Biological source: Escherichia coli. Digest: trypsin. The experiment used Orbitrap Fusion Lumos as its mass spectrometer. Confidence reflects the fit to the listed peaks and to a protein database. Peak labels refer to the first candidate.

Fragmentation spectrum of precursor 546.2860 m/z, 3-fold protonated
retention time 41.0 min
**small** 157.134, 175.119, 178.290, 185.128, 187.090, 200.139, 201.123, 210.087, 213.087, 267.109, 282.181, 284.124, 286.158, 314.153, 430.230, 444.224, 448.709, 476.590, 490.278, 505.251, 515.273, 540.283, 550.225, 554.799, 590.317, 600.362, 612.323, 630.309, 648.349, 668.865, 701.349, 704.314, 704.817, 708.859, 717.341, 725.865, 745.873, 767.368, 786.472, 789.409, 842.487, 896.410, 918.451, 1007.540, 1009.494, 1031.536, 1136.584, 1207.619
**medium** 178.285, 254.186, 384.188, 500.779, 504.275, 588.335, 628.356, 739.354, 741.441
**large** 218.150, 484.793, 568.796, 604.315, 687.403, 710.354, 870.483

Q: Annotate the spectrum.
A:
ion	m/z
y2+	218.150
y4+	430.230
y6+	630.309
y7+	767.368
y7++	384.188
y8+	896.410
y8++	448.709
y9+	1009.494
y9++	505.251
b4+	515.273
b5+	628.356
b6+	741.441
b7+	870.483
b8+	1007.540
b8++	504.275
b9+	1136.584
b9++	568.796
b10+	1207.619
b10++	604.315
b12++	710.354
b13++	745.873
y2-H2O+	200.139
y2-NH3+	201.123
b12-H2O++	701.349
a5+	600.362
a7+	842.487
precursor-H2O+++	540.283
int(PD)	213.087
int(EH)	267.109
int(APD)	284.124

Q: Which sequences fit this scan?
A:
  RTAWLLEHEAPDAK (almost certain, 99%)